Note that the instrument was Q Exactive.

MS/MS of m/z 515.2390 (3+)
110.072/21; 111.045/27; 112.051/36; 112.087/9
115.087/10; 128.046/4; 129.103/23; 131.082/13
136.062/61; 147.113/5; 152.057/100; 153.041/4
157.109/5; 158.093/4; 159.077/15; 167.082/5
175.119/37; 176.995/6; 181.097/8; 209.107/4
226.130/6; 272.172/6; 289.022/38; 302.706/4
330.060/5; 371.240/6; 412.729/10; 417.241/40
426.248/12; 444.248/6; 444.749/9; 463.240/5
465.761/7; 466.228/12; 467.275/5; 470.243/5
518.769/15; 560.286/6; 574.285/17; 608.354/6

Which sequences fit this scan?
SAAPT[Phospho]PDTAHPSRR
Confidence in the match: high, 98%
Alternative assignments: nothing close

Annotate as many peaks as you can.
110.072 [imm H] | 112.087 [imm R-NH3] | 131.082 [a2+] | 157.109 [y1-H2O+] | 158.093 [y1-NH3+] | 159.077 [b2+] | 175.119 [y1+] | 412.729 [y7++] | 470.243 [y8++] | 518.769 [y9++] | 560.286 [y10-H3PO4++]